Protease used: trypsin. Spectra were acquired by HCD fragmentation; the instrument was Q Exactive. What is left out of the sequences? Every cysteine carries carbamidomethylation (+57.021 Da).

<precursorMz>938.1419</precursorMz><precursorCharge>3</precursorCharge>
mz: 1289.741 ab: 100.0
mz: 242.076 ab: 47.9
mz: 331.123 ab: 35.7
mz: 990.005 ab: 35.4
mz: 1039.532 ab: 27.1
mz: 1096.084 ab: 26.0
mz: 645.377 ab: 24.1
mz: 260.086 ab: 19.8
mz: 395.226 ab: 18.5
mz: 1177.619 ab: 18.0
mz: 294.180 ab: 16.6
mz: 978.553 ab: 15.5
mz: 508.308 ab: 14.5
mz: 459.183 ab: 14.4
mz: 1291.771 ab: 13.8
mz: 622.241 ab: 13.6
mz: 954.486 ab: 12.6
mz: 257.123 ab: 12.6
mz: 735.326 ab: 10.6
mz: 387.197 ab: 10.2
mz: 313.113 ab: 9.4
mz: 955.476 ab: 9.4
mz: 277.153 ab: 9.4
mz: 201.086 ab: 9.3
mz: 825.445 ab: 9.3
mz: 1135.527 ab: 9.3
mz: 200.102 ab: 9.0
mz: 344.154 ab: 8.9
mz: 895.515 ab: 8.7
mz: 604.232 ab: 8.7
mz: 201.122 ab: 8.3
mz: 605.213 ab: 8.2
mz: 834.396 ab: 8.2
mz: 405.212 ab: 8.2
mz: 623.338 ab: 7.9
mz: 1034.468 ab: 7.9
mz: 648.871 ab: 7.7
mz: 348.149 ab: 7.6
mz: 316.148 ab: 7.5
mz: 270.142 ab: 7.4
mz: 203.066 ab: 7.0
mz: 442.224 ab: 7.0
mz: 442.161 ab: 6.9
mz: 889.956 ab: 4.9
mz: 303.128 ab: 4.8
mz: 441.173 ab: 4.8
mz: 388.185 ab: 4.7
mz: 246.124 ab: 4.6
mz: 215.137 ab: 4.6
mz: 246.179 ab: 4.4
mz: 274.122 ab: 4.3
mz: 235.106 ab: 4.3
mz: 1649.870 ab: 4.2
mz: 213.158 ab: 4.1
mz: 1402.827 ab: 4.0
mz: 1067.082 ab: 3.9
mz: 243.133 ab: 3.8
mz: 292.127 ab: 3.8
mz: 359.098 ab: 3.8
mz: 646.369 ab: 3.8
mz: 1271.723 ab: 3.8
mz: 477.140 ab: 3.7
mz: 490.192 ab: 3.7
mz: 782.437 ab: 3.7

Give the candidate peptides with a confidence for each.
DSGAQYLVAEESCIPTINKLDITFK, high, 99%

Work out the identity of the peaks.
y11 1289.741
b3-H2O 242.076
b4 331.123
y17++ 990.005
y18++ 1039.532
y19++ 1096.084
y11++ 645.377
b3 260.086
y3 395.226
y20++ 1177.619
y2 294.180
y8 978.553
y4 508.308
b5 459.183
b6 622.241
y16++ 954.486
int. GAQ 257.123
b7 735.326
b4-H2O 313.113
y2-NH3 277.153
int. AE 201.086
y14++ 825.445
int. AQ 200.102
int. SGAQ 344.154
b6-H2O 604.232
b6-NH3 605.213
b8 834.396
int. QYL 405.212
y5 623.338
b10 1034.468
b2 203.066
b5-NH3 442.161
y15++ 889.956
a4 303.128
b5-H2O 441.173
int. CI-CO 246.124
int. TI 215.137
int. CI 274.122
y14 1649.870
int. LV 213.158
y12 1402.827
int. QY 292.127
y11-H2O 1271.723
int. ESCI 490.192

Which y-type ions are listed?
y2, y3, y4, y5, y8, y11, y12, y14, y15, y16, y17, y18, y19 and y20.